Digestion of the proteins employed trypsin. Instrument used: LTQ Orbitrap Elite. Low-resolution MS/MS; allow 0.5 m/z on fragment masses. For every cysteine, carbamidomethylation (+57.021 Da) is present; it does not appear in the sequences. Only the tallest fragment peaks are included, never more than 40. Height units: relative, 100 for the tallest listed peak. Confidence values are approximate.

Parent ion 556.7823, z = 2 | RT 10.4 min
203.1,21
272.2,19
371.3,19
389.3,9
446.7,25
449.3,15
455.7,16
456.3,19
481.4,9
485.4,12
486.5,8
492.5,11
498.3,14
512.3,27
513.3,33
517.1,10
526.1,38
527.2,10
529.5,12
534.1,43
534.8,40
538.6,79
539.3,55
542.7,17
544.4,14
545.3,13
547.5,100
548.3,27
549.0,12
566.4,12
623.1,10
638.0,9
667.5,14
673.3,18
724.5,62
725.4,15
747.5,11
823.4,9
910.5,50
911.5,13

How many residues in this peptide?
11 residues in total.

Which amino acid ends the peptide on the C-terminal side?
The residue is lysine (K).

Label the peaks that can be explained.
566.4 is y5; 667.5 is y6 +T; 724.5 is y7 +G; 823.4 is y8 +V; 910.5 is y9 +S; 203.1 is b2 +TT; 389.3 is b4 +SV; 272.2 is b3-H2O; 371.3 is b4-H2O; 725.4 is y7 13C; 911.5 is y9 13C

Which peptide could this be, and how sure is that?
TTSVGTSFGQK (confidence 99%)